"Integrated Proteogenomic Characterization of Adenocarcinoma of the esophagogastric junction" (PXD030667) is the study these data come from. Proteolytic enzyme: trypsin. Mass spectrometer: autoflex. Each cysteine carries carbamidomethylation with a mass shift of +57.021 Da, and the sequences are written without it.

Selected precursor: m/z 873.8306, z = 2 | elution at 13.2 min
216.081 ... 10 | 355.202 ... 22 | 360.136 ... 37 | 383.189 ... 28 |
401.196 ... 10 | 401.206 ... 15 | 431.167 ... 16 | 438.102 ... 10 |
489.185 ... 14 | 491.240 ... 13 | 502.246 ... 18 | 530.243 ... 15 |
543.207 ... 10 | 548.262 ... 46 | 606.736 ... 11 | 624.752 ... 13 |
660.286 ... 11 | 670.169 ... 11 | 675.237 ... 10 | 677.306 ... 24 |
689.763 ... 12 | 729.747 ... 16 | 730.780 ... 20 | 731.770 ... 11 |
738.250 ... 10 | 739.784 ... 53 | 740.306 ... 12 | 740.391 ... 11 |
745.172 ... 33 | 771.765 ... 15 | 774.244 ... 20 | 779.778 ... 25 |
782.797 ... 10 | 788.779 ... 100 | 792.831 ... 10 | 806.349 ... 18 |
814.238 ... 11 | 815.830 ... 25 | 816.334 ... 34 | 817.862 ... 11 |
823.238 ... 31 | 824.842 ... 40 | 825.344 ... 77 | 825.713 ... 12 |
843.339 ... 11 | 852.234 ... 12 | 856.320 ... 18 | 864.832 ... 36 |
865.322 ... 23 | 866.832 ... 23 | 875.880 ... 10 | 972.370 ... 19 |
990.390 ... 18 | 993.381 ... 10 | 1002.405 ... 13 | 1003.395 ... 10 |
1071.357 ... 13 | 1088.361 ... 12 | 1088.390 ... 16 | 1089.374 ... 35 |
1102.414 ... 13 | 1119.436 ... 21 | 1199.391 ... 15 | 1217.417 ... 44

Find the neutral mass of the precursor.
Mass (neutral) 1745.647 Da, computed as (m/z − 1.00728) × 2.

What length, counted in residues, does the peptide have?
It has 15 residues.

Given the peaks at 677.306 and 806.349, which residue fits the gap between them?
Gap 129.043: glutamate (E), residue mass 129.043.

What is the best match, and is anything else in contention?
AVTEEES(ph)DEEGSQEK
Confidence in the match: 0.99

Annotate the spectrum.
360.14 -> internal TEE | 383.19 -> b4-H2O | 401.21 -> b4 | 491.24 -> y4 | 502.25 -> a5 | 530.24 -> b5 | 548.26 -> y5 | 624.75 -> y11-H3PO4 2+ | 660.29 -> y6-NH3 | 677.31 -> y6 | 729.75 -> y12-NH3 2+ | 738.25 -> y12 2+ | 739.78 -> y13-H3PO4 2+ | 779.78 -> y13-H2O 2+ | 788.78 -> y13 2+ | 806.35 -> y7 | 824.84 -> precursor-H3PO4 2+ | 825.34 -> precursor-H3PO4 2+ isotope | 843.34 -> b8-H3PO4 | 864.83 -> precursor-H2O 2+ | 865.32 -> precursor-NH3 2+ | 972.37 -> b9-H3PO4 | 990.39 -> y9-H3PO4 | 1071.36 -> y9-NH3 | 1119.44 -> y10-H3PO4 | 1199.39 -> b10 | 1217.42 -> y10

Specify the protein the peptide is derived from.
Pre-mRNA-splicing factor ISY1 homolog (ISY1, Q9ULR0), residues 216 to 230.

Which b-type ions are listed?
b4, b5 and b10.

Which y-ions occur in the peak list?
y4, y5, y6, y7, y10, y12 and y13.

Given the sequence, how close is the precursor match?
The m/z should be 873.8331 in theory, so the error is -2.9 ppm.